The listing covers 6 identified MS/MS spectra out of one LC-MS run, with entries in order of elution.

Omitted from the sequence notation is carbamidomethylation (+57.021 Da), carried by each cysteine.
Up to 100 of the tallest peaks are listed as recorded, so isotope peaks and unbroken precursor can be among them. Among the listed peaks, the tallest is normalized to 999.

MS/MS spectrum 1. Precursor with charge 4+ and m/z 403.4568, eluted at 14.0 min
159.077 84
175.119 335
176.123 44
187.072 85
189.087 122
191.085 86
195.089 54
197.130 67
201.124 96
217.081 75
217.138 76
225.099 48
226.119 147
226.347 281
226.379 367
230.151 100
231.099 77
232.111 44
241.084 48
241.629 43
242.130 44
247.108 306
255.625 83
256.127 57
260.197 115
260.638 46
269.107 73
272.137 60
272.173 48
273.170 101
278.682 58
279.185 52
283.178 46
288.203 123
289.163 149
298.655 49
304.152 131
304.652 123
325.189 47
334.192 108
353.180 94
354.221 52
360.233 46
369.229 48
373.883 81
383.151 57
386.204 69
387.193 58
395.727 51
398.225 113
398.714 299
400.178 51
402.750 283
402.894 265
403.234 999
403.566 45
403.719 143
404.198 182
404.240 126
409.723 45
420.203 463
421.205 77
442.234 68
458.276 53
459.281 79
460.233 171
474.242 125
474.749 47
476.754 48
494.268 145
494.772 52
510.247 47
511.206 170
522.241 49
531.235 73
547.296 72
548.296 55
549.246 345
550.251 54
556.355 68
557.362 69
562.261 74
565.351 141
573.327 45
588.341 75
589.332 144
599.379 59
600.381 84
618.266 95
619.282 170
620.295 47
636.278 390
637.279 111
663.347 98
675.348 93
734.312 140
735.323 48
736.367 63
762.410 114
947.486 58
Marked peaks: 175.119 (y1 +R); 360.233 (y3 +GK); 663.347 (y6 +TSD); 762.410 (y7 +V); 494.268 (y9++ +PQ); 269.107 (b2 +MH); 383.151 (b3 +N); 511.206 (b4 +Q); 474.749 (b8++); 247.108 (b4-H2O++); 176.123 (y1 M+1); 494.772 (y9++ M+1)
Leading candidate: MHNQIPQVTSDGKR
Probability: 0.90
Apparently also in the isolation window: TKTEISEMNR, charge 3, m/z 403.54; its peaks: 230.151 (b2); 289.163 (y2); 420.203 (y3); 549.246 (y4); 573.327 (b5); 636.278 (y5)

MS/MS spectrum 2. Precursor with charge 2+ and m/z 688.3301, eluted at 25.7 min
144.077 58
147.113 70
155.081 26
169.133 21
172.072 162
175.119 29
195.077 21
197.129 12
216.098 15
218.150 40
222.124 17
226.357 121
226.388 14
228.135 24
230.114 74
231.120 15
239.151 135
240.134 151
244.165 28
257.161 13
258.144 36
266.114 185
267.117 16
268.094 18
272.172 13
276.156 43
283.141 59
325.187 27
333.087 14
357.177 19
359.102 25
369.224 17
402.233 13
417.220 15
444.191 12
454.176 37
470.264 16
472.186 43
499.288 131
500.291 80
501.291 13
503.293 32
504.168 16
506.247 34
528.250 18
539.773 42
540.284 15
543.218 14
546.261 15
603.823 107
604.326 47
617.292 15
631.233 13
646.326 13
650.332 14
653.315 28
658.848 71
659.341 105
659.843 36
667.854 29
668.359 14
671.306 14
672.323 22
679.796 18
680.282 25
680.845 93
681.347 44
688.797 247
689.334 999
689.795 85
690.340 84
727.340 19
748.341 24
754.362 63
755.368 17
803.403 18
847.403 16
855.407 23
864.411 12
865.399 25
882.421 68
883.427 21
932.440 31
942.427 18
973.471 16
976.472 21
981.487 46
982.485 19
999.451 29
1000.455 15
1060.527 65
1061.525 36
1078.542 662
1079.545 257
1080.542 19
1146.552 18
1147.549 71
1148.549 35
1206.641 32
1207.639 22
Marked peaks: 147.113 (y1 +K); 402.233 (y4 +PAS); 499.288 (y5 +P); 1146.552 (y12); 230.114 (b2 +TQ); 231.120 (b2 M+1); 500.291 (y5 M+1); 501.291 (y5 M+2)
Leading candidate: TQSSGDMGLPPASK
Probability: 0.90

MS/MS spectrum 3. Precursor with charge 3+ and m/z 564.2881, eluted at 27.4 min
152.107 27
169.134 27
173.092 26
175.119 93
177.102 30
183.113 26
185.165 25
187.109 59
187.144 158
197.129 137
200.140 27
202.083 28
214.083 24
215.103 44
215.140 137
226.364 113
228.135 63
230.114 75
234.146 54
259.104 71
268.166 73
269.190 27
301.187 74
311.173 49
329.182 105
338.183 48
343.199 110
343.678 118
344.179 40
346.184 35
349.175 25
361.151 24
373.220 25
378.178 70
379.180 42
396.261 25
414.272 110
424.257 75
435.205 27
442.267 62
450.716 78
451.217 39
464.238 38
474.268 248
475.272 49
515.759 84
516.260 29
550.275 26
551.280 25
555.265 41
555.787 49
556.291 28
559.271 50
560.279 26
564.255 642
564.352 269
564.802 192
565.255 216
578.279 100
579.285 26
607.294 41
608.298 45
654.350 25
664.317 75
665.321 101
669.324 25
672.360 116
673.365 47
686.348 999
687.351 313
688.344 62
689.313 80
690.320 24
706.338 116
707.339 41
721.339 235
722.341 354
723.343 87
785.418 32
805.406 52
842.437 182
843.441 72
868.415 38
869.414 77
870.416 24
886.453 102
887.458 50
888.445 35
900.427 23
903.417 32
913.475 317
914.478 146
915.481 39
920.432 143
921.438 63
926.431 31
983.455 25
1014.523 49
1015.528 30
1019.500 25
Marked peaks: 234.146 (y2 +SK); 464.238 (y4 +TE); 578.279 (y5 +N); 706.338 (y6 +Q); 805.406 (y7 +V); 920.432 (y8 +D); 1019.500 (y9 +V); 559.271 (b5); 672.360 (b6 +I); 886.453 (b8 +VD); 173.092 (y3-H2O++); 689.313 (y6-NH3); 903.417 (y8-NH3); 654.350 (b6-H2O); 869.414 (b8-NH3); 560.279 (b5 M+1); 579.285 (y5 M+1); 673.365 (b6 M+1); 690.320 (y6-NH3 M+1); 707.339 (y6 M+1); 870.416 (b8-NH3 M+1); 887.458 (b8 M+1); 921.438 (y8 M+1)
Leading candidate: LKDDSIVDVQNTESK
Probability: 0.99
Apparently also in the isolation window: LTAGVPDTPTR, charge 2, m/z 564.31; its peaks: 175.119 (y1); 215.140 (b2); 343.199 (b4); 373.220 (y3); 442.267 (b5); 474.268 (y4); 686.348 (y6); 785.418 (y7); 842.437 (y8); 913.475 (y9); 1014.523 (y10)

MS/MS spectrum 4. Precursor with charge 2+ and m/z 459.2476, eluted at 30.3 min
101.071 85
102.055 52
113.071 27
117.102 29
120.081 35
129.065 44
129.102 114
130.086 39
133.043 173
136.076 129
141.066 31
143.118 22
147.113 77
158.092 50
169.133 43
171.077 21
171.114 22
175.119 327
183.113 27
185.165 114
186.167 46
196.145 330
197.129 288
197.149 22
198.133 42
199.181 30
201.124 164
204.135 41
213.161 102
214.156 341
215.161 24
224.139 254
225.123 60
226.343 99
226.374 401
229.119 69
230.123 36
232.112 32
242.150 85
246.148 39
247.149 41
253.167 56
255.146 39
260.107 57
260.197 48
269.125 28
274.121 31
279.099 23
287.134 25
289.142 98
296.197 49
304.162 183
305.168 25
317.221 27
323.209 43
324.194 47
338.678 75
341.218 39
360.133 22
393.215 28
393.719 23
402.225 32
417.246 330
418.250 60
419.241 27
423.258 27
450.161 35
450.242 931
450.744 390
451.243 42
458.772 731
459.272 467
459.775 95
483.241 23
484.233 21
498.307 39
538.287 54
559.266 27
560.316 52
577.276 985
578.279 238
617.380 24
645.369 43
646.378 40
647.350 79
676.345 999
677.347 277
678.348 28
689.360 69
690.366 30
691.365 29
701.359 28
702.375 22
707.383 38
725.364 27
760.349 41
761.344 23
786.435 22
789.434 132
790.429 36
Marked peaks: 175.119 (y1 +R); 304.162 (y2 +E); 417.246 (y3 +L); 577.276 (y4 +C); 289.142 (y4++); 676.345 (y5 +V); 338.678 (y5++); 789.434 (y6 +L); 242.150 (b2 +QL); 341.218 (b3 +V); 158.092 (y1-NH3); 287.134 (y2-NH3); 559.266 (y4-H2O); 224.139 (b2-H2O); 225.123 (b2-NH3); 323.209 (b3-H2O); 324.194 (b3-NH3); 483.241 (b4-H2O); 725.364 (b6-H2O); 101.071 (a1); 214.156 (a2); 450.242 (parent-H2O++); 185.165 (internal LV-CO); 213.161 (internal LV); 232.112 (internal VC-CO); 260.107 (internal VC); 274.121 (internal CL); 102.055 (E immonium); 133.043 (C(cam) immonium); 215.161 (a2 M+1); 305.168 (y2 M+1); 418.250 (y3 M+1); 450.744 (parent-H2O++ M+1); 451.243 (parent-H2O++ M+2); 578.279 (y4 M+1); 677.347 (y5 M+1); 678.348 (y5 M+2)
Leading candidate: QLVCLER
Probability: 0.99

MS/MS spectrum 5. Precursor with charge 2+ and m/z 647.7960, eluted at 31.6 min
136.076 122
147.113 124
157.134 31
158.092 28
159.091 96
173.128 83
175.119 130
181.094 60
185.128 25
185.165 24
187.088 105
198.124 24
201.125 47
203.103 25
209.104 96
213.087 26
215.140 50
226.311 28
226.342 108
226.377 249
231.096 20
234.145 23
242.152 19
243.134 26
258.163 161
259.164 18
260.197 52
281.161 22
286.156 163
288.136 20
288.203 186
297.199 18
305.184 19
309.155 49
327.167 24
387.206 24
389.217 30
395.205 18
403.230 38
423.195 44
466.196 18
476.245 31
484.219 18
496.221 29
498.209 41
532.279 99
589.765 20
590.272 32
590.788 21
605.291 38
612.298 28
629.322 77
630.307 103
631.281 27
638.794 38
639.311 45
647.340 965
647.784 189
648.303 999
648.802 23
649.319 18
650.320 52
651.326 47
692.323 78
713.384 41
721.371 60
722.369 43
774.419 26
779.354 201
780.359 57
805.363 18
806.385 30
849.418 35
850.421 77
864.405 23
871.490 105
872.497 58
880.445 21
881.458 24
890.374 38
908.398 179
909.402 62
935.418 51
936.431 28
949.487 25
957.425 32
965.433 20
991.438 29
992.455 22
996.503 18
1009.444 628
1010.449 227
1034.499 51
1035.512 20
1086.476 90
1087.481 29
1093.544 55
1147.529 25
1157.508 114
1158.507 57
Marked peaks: 175.119 (y1 +R); 288.203 (y2 +L); 403.230 (y3 +D); 605.291 (y5 +SD); 692.323 (y6 +S); 779.354 (y7 +S); 908.398 (y8 +E); 1009.444 (y9 +T); 286.156 (b2 +VW); 387.206 (b3 +T); 158.092 (y1-NH3); 991.438 (y9-H2O); 496.221 (y9-H2O++); 258.163 (a2); 638.794 (parent-H2O++); 159.091 (W immonium); 259.164 (a2 M+1); 780.359 (y7 M+1); 909.402 (y8 M+1); 1010.449 (y9 M+1)
Leading candidate: VWTESSSDDLR
Probability: 0.90

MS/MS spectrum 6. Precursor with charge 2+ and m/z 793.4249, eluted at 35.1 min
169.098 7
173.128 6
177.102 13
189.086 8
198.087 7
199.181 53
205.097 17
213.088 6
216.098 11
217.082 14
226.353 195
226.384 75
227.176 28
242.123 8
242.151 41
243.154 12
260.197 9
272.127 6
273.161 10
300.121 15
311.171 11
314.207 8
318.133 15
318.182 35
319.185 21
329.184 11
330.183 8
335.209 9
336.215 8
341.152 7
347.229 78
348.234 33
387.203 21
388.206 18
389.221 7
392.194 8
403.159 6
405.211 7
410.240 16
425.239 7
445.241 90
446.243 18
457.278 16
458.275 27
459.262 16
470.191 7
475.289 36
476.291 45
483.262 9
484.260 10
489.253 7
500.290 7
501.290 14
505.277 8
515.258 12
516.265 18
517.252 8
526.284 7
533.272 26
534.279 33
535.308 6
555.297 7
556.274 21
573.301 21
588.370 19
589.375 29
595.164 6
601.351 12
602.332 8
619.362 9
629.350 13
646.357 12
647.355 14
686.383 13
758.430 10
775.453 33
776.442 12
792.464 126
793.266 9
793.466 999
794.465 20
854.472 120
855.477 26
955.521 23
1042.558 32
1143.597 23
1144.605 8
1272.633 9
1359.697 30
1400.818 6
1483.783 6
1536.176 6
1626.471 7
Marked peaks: 445.241 (y5); 573.301 (y6 +Q); 686.383 (y7 +I); 854.472 (y9 +PA); 955.521 (y10 +T); 1042.558 (y11 +S); 1143.597 (y12 +T); 1272.633 (y13 +E); 227.176 (b2 +LL); 314.207 (b3 +S); 330.183 (y4-H2O); 555.297 (y6-H2O); 556.274 (y6-NH3); 425.239 (b4-H2O); 526.284 (b5-H2O); 199.181 (a2); 410.240 (internal PAIQ); 446.243 (y5 M+1); 855.477 (y9 M+1); 1144.605 (y12 M+1)
Leading candidate: LLSETSTPAIQPSGGK
Probability: 0.99

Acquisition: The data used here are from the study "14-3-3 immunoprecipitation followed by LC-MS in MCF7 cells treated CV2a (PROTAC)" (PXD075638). The sample analysed here came from Homo sapiens. The study tests whether a molecular glue-based PROTAC (CV2a), linking a 14-3-3/ERα stabilizer to a VHL ligand, stabilizes the 14-3-3/ERα complex in cells. MCF7 cells were treated with vehicle (DMSO) or 10 µM CV2a for 6 or 24 h, and endogenous 14-3-3 was immunoprecipitated and its interactors were profiled by label-free LC-MS/MS. Sample conditions: strain: MCF7; material: cells; extract: pan-14-3-3 immunoprecipitation. The protease used was trypsin. Instrument = Orbitrap Exploris 480; fragmentation = HCD.